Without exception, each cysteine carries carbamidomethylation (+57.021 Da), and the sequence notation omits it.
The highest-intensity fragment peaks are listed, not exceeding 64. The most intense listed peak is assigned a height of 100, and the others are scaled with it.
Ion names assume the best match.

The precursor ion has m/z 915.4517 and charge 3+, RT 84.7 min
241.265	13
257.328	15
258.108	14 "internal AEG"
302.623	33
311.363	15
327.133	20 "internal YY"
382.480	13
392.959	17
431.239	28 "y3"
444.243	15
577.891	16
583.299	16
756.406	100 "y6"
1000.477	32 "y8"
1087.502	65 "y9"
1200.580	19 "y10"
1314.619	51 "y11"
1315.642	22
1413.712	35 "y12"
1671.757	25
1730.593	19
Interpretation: TAEGLYYYLGSIVNLSEDPEVHFK
Confidence: highly likely
PTMs: none
Precursor mass error: -1.8 ppm
Bond coverage: 7 of 23
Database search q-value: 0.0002
Organism: Aspergillus brasiliensis

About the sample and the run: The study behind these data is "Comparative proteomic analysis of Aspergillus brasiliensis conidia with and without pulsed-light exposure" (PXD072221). Sample source (organism): Aspergillus brasiliensis CBS 101740. Conditions of this sample: strain: CBS 101740; material: conidia; treatment: untreated control; dose: 0 J/cm2. Proteins were digested with trypsin. The measurements were made on Q Exactive HF.